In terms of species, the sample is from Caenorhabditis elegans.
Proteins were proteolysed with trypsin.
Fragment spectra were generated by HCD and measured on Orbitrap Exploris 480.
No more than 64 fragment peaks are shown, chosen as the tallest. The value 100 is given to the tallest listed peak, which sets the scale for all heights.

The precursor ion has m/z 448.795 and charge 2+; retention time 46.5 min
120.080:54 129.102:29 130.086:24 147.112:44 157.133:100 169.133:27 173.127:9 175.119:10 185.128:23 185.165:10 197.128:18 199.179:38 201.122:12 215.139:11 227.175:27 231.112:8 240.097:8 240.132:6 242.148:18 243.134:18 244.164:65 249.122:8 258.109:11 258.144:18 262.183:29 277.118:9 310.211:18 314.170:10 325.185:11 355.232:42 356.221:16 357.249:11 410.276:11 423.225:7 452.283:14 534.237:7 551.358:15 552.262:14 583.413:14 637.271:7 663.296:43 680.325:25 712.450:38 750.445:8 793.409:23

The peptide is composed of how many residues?
Number of residues: 8.

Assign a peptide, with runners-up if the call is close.
- ALEILLPK [near certain]

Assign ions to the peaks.
a2 157.133, y2 244.164, y1 147.112, y6 712.450, y1-H2O 129.102, y1-NH3 130.086, b2 185.128, y5 583.413, y3 357.249, b3 314.170

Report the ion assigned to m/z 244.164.
Peak at m/z 244.164, assigned y2: the last 2 residues (PK), charge 1+.

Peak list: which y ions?
y1, y2, y3, y5 and y6.

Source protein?
Endonuclease III homolog (nth-1, P54137), residues 201 to 208 (shared; other genes: 1).

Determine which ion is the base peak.
mz=157.133; ion=a2; description=the first 2 residues (AL), charge 1+, minus CO